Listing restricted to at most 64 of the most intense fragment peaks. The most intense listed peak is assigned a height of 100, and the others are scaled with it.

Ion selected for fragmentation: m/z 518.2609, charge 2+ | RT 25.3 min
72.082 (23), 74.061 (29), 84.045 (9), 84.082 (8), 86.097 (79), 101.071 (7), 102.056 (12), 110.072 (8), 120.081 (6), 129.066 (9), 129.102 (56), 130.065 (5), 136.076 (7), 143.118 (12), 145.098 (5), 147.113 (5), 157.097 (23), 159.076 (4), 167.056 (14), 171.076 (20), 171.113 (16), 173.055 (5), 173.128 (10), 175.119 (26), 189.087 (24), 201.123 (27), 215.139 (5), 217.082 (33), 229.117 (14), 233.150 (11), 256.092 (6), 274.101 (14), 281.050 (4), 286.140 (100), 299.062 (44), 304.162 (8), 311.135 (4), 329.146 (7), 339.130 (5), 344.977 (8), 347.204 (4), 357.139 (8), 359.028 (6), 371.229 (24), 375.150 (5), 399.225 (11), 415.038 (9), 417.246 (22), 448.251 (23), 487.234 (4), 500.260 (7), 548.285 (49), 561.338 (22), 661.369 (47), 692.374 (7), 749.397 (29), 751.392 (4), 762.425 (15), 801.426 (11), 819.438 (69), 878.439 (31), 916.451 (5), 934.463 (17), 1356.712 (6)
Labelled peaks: 175.119 is y(1) +R | 304.162 is y(2) +E | 417.246 is y(3) +I | 548.285 is y(4) +M | 661.369 is y(5) +L | 762.425 is y(6) +T | 819.438 is y(7) +G | 934.463 is y(8) +D | 217.082 is b(2) +TD | 274.101 is b(3) +G | 375.150 is b(4) +T | 801.426 is y(7)-H2O | 916.451 is y(8)-H2O | 256.092 is b(3)-H2O | 357.139 is b(4)-H2O | 74.061 is a(1) | 189.087 is a(2) | 159.076 is int GT | 173.055 is int DG | 215.139 is int TL | 84.045 is imm(E-H2O) | 86.097 is imm(L/I) | 102.056 is imm(E)
Top candidate: TDGTLMIER
Probability correct: 99%
Modifications: none | Formula: C42H74N12O16S | Calculated monoisotopic mass: 1034.5066 Da | Mass error: +0.6 ppm | Explained intensity: 44% | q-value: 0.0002 | Precursor neutral mass: 1034.507 Da | Order taken from the database: none

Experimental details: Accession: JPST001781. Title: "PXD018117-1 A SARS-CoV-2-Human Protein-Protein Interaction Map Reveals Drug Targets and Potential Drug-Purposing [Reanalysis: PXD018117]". The proteins underwent trypsin digestion. Tandem mass spectra were obtained on Q Exactive Plus.